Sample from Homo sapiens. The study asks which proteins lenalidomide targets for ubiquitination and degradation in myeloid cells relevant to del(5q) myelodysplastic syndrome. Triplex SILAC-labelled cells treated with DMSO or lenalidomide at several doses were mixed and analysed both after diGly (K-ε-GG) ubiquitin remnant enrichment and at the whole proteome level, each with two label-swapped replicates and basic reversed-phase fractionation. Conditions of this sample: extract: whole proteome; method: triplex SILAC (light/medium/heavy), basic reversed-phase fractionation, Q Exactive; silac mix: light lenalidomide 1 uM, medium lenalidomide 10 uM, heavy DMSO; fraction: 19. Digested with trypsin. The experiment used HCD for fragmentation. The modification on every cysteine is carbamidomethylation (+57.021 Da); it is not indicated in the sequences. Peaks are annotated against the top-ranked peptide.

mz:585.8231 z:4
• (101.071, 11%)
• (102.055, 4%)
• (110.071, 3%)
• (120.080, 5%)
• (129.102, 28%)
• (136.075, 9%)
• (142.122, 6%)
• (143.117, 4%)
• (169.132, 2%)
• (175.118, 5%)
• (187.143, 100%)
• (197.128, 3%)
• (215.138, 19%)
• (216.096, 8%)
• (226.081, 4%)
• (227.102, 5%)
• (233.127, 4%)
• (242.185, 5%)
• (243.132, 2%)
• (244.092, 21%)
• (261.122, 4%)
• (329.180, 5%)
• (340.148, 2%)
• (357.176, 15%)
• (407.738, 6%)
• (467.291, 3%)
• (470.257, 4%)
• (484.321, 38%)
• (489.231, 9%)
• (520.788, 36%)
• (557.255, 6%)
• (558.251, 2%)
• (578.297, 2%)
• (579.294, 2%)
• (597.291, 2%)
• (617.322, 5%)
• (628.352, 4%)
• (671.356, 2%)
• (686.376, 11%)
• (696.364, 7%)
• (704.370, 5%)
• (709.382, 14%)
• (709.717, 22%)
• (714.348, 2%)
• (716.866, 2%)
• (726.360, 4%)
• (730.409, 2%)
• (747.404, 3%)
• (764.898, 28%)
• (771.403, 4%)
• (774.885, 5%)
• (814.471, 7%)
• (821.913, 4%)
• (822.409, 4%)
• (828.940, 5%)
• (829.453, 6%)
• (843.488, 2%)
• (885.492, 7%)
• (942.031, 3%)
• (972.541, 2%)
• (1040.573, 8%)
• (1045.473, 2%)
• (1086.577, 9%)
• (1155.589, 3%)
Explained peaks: 175.118: y1 +R | 484.321: y4 +PVI | 686.376: y6 +SD | 814.471: y7 +K | 407.738: y7++ | 1040.573: y9 +PE | 520.788: y9++ | 1155.589: y10 +D | 578.297: y10++ | 764.898: y13++ +PYI | 828.940: y14++ +K | 885.492: y15++ +L | 942.031: y16++ +I | 628.352: y16+++ | 709.382: y18+++ +NE | 215.138: b2 +TI | 329.180: b3 +N | 467.291: y4-NH3 | 197.128: b2-H2O | 187.143: a2 | 216.096: NE-CO internal | 226.081: NE-H2O internal | 227.102: PE internal | 233.127: PY-CO internal | 242.185: LK internal | 243.132: EI internal | 244.092: NE internal | 261.122: PY internal | 357.176: INE internal | 470.257: INEI internal | 489.231: PYID internal | 557.255: PEKSD internal | 102.055: imm(E) | 136.075: imm(Y) | 709.717: y18+++ M+1
Peptide candidates:
* TINEILKPYIDPEKSDPVIR, very strong
Monoisotopic mass: 2339.2737 Da
Error: -4.4 ppm
Protein: Box C/D snoRNA protein 1 (ZNHIT6, Q9NWK9)
Residues: 369-388
Organism: Homo sapiens
Precursor neutral mass: 2339.263 Da
Residues the ladder does not order: T1-I2, P8-I10, P12-E13, S15-D16, P17-I19